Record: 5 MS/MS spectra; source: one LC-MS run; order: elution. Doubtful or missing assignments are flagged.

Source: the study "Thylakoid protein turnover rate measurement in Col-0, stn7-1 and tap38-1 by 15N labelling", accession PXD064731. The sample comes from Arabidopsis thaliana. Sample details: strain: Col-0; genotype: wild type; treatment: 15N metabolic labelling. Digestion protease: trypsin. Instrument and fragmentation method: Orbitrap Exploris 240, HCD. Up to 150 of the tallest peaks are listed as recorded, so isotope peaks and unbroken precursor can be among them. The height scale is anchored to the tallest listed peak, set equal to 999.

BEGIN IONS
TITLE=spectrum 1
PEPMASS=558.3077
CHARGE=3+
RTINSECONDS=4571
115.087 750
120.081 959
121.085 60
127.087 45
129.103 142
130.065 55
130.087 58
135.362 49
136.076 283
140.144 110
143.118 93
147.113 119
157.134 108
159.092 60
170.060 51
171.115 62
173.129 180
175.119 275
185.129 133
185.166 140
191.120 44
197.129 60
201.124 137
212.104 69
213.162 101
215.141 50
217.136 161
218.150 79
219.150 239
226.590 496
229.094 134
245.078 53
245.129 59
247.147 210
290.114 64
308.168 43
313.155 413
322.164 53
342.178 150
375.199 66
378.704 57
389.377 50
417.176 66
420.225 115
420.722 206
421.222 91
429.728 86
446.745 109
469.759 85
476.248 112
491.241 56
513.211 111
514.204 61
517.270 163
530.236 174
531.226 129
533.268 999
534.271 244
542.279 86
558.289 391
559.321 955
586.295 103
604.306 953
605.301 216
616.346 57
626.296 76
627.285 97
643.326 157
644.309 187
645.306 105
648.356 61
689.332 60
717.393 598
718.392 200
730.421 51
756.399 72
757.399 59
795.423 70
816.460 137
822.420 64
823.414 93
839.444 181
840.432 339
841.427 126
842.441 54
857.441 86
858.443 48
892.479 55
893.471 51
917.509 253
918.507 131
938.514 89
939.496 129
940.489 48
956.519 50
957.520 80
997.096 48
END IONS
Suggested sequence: PFGNNLLTVIAGTAER
Est. probability: 99%
Peaks accounted for: 175.119 is y1 +R, 375.199 is y3 +AE, 476.248 is y4 +T, 533.268 is y5 +G, 604.306 is y6 +A, 717.393 is y7 +I, 816.460 is y8 +V, 917.509 is y9 +T, 245.129 is b2 +PF, 530.236 is b5 +GNN, 643.326 is b6 +L, 756.399 is b7 +L, 956.519 is b9 +TV, 586.295 is y6-H2O, 513.211 is b5-NH3, 626.296 is b6-NH3, 839.444 is b8-H2O, 840.432 is b8-NH3, 938.514 is b9-H2O, 939.496 is b9-NH3, 217.136 is a2, 157.134 is internal IA-CO, 173.129 is internal TV-CO, 185.129 is internal IA, 185.166 is internal VI-CO, 197.129 is internal LT-H2O, 201.124 is internal TV, 213.162 is internal VI, 215.141 is internal LT, 229.094 is internal NN, 342.178 is internal NNL, 120.081 is imm. F, 121.085 is imm. F isotope, 534.271 is y5 isotope, 718.392 is y7 isotope, 757.399 is b7 isotope, 918.507 is y9 isotope

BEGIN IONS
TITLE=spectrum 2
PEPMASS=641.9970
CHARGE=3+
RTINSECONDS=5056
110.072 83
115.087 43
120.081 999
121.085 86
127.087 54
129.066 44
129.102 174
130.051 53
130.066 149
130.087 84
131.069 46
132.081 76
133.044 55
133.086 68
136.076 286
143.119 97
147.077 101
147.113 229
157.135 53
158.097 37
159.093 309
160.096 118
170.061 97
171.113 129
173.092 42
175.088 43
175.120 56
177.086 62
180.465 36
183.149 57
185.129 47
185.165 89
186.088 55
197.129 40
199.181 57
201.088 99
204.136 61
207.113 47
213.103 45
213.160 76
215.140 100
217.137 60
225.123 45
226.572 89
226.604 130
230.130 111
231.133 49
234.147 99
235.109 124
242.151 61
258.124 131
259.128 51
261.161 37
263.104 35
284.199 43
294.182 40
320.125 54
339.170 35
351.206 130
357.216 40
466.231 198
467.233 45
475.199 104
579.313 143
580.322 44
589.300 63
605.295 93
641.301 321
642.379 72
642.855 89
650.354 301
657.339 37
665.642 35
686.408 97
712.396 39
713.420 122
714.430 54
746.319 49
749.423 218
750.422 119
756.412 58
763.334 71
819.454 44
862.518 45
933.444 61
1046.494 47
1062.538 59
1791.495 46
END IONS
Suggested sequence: FDGNSELVAELVALN[+0.9840]GFK
Est. probability: 99%
Peaks accounted for: 147.113 is y1 +K, 294.182 is y2 +F, 351.206 is y3 +G, 466.231 is y4 +N[+0.9840], 579.313 is y5 +L, 650.354 is y6 +A, 749.423 is y7 +V, 862.518 is y8 +L, 263.104 is b2 +FD, 320.125 is b3 +G, 763.334 is b7, 933.444 is b9 +VA, 129.102 is y1-H2O, 130.087 is y1-NH3, 235.109 is a2, 284.199 is internal LVA, 120.081 is imm. F, 121.085 is imm. F isotope, 467.233 is y4 isotope, 580.322 is y5 isotope, 750.422 is y7 isotope

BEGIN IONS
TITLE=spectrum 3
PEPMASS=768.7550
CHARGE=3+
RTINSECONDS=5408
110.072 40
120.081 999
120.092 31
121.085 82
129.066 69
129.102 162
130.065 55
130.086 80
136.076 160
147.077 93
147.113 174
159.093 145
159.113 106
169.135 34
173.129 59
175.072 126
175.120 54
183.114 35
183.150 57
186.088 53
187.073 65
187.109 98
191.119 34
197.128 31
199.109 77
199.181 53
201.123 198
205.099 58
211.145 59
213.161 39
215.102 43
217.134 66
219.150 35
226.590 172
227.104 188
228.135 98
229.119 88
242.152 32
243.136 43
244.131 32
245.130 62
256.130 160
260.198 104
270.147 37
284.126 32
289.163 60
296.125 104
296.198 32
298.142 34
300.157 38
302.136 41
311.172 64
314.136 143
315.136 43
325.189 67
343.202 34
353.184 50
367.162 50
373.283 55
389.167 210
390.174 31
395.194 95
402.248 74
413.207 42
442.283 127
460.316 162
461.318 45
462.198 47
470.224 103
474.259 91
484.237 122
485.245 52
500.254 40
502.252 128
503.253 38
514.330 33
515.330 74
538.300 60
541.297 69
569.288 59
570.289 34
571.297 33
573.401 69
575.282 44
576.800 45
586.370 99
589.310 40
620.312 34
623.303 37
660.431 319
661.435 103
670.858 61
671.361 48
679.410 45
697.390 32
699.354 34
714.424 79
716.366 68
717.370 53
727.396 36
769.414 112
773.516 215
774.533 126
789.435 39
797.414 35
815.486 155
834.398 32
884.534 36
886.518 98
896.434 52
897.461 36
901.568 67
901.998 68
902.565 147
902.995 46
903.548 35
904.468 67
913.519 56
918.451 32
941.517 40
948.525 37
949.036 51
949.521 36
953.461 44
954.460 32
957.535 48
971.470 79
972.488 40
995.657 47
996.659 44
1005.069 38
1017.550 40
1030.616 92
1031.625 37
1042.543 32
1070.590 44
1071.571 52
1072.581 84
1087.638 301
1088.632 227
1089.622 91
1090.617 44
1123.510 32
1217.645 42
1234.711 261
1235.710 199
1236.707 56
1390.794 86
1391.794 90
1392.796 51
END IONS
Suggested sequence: SSVDLPESVGVFGQQ[+0.9840]ISLSLLK
Est. probability: 60%
Also possible: SSVDLPESVGVFGQ[+0.9840]QISLSLLK (prob. 35%)
Peaks accounted for, assuming the first: 147.113 is y1 +K, 260.198 is y2 +L, 373.283 is y3 +L, 460.316 is y4 +S, 573.401 is y5 +L, 660.431 is y6 +S, 773.516 is y7 +I, 902.565 is y8 +Q[+0.9840], 1030.616 is y9 +Q, 1087.638 is y10 +G, 1234.711 is y11 +F, 1390.794 is y13 +GV, 901.998 is y17++, 175.072 is b2 +SS, 389.167 is b4 +VD, 502.252 is b5 +L, 971.470 is b10, 129.102 is y1-H2O, 130.086 is y1-NH3, 256.130 is b3-H2O, 484.237 is b5-H2O, 896.434 is b9-H2O, 953.461 is b10-H2O, 147.077 is a2, 474.259 is a5, 159.113 is internal SV-CO, 173.129 is internal IS-CO, 183.114 is internal IS-H2O, 183.150 is internal LP-CO, 186.088 is internal GQ, 187.109 is internal SV, 199.109 is internal PE-CO, 201.123 is internal IS, 205.099 is internal FG, 211.145 is internal LP, 215.102 is internal VD, 227.104 is internal PE, 229.119 is internal DL, 243.136 is internal Q[+0.9840]I, 244.131 is internal SVG, 284.126 is internal SVD-H2O, 296.125 is internal PES-H2O, 302.136 is internal SVD, 314.136 is internal PES, 413.207 is internal PESV, 462.198 is internal FGQQ[+0.9840], 470.224 is internal PESVG, 120.081 is imm. F, 121.085 is imm. F isotope, 315.136 is internal PES isotope, 390.174 is b4 isotope, 461.318 is y4 isotope, 485.245 is b5-H2O isotope, 503.253 is b5 isotope, 661.435 is y6 isotope, 954.460 is b10-H2O isotope, 1031.625 is y9 isotope, 1088.632 is y10 isotope, 1235.710 is y11 isotope, 1236.707 is y11 2nd isotope, 1391.794 is y13 isotope, 1392.796 is y13 2nd isotope

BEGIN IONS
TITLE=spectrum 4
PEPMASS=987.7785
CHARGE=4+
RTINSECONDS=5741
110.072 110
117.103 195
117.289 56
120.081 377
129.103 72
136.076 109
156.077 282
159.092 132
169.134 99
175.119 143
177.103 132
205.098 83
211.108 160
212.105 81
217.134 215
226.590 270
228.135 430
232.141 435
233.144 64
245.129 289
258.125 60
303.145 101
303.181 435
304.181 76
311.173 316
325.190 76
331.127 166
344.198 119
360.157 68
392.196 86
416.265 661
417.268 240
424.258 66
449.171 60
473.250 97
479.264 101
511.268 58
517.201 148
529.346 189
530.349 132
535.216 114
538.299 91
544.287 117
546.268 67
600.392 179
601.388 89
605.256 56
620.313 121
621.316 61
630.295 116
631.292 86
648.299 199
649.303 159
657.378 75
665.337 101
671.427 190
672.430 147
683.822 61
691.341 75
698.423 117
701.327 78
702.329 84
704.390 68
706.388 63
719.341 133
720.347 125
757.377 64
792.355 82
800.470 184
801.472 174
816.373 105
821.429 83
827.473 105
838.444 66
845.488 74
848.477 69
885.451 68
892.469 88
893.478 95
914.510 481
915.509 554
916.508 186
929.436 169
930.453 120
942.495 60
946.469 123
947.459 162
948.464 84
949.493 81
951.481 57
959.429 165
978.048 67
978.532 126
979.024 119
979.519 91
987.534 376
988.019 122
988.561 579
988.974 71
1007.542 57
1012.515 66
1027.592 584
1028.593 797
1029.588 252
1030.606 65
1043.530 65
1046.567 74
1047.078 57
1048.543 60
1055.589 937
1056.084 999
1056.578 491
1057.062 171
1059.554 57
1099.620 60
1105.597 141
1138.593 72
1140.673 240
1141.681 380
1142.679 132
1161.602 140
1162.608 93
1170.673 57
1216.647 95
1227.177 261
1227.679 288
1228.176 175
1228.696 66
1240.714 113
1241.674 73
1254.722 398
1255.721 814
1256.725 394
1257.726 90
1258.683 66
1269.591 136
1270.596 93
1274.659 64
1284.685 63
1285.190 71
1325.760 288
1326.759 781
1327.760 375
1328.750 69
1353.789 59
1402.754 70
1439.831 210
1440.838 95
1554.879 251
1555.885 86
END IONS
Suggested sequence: KELPLGDDVNLASIASM[+15.9949]TTGFTGADLANLVNEAALLAGR at M+3
Est. probability: 75%
Also possible: KELPLGDDVN[+0.9840]LASIASM[+15.9949]TTGFTGADLANLVNEAALLAGR at M+2 (prob. 10%)
Peaks accounted for, assuming the first: 175.119 is y1 +R, 232.141 is y2 +G, 303.181 is y3 +A, 416.265 is y4 +L, 529.346 is y5 +L, 600.392 is y6 +A, 671.427 is y7 +A, 800.470 is y8 +E, 914.510 is y9 +N, 1240.714 is y12 +NLV, 1161.602 is y23++, 978.532 is y20-NH3++, 949.493 is b9-H2O, 120.081 is imm. F, 233.144 is y2 isotope, 304.181 is y3 isotope, 417.268 is y4 isotope, 530.349 is y5 isotope, 672.430 is y7 isotope, 801.472 is y8 isotope, 915.509 is y9 isotope, 916.508 is y9 2nd isotope

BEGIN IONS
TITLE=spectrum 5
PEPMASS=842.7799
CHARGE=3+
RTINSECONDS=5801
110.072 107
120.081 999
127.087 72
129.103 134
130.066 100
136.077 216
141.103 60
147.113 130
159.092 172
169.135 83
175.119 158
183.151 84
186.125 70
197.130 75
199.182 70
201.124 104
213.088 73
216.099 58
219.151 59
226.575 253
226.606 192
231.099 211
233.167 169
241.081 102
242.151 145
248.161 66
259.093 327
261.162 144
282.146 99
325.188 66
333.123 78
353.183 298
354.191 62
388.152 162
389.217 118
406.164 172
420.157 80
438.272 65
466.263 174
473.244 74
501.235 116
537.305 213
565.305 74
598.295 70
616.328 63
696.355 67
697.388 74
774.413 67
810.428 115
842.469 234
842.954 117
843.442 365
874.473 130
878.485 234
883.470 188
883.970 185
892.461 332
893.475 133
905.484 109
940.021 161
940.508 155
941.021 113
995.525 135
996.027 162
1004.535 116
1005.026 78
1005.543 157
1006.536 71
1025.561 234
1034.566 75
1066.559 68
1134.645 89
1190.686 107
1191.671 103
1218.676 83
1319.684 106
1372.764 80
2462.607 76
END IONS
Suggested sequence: EEFLQLFADLEGKLPVMVMSTK at M+1
Est. probability: 90%
Also possible: EEFLQ[+0.9840]LFADLEGKLPVMVMSTK (prob. 10%)
Peaks accounted for, assuming the first: 147.113 is y1 +K, 248.161 is y2 +T, 565.305 is y5 +VMS, 696.355 is y6 +M, 892.461 is y8 +PV, 1005.543 is y9 +L, 1190.686 is y11 +GK, 1319.684 is y12 +E, 774.413 is y14++ +DL, 883.470 is y16++ +FA, 940.021 is y17++ +L, 259.093 is b2 +EE, 406.164 is b3 +F, 129.103 is y1-H2O, 159.092 is y3-H2O++, 874.473 is y16-H2O++, 995.525 is y18-NH3++, 241.081 is b2-H2O, 388.152 is b3-H2O, 501.235 is b4-H2O, 231.099 is a2, 169.135 is internal PV-CO, 186.125 is internal GK, 197.130 is internal PV, 233.167 is internal FL-CO, 242.151 is internal LQ, 261.162 is internal FL, 389.217 is internal FLQ, 120.081 is imm. F, 883.970 is y16++ isotope, 996.027 is y18-NH3++ isotope